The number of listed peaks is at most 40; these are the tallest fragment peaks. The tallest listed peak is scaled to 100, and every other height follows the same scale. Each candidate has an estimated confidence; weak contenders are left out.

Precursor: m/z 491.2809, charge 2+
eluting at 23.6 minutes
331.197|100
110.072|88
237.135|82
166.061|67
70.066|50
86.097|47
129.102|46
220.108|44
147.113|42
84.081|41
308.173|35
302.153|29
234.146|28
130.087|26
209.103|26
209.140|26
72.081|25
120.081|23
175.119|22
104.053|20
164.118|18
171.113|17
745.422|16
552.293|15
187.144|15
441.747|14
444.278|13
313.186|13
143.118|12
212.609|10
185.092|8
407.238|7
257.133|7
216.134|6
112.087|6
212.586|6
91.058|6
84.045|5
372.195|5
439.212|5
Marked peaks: 147.113: y1 +K, 234.146: y2 +S, 331.197: y3 +P, 444.278: y4 +L, 745.422: y7 +AVM, 441.747: y8 2+ +H, 237.135: b2 +VH, 308.173: b3 +A, 407.238: b4 +V, 129.102: y1-H2O, 130.087: y1-NH3, 216.134: y2-H2O, 313.186: y3-H2O, 209.140: a2, 143.118: internal AV-CO, 171.113: internal AV, 185.092: internal PS, 209.103: internal HA, 302.153: internal AVM, 439.212: internal HAVM, 70.066: Imm-P, 72.081: Imm-V, 84.081: Imm-K-NH3, 86.097: Imm-L/I, 104.053: Imm-M, 110.072: Imm-H
Possible identities:
#1 VHAVMLPSK (99%)
Modified residues: none; Monoisotopic mass: 980.5477 Da; Precursor mass error: -0.5 ppm; Protein match: Glutamine-dependent NAD(+) synthetase (nadE, N0B6M6); Residues: 309-317; Measured neutral mass: 980.547 Da; Residues the ladder does not order: none

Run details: Organism(s): Hyphomicrobium sp. MC8b. Sample conditions: strain: MC8b; material: cells; medium: mineral minimal medium; time: exponential phase; genome: PRJEB40967. Proteolysis: trypsin. Which instrument? Q Exactive HF.